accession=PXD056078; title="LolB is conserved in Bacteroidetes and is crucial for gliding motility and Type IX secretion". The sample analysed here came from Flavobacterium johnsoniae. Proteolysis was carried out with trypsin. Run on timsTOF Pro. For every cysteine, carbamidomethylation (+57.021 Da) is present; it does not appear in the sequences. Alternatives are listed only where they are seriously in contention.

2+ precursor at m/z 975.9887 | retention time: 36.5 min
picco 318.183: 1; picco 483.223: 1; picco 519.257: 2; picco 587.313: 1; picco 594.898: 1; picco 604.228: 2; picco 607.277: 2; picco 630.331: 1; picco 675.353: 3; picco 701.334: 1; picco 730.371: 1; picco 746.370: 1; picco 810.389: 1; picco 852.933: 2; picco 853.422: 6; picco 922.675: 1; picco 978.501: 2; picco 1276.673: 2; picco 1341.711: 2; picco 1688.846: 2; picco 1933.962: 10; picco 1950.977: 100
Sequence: FVANSGVAEVKLEMDDVK
P(correct): 90%
Mods: none; Elemental formula: C85H139N21O29S; Mass error: -7.2 ppm; Matched intensity: 13%; Neutral mass: 1949.963 Da
Labelled peaks:
318.183: b3
519.257: b5
607.277: y5
675.353: b7
746.370: b8
852.933: y16(2+)
853.422: b16(2+)
1276.673: y11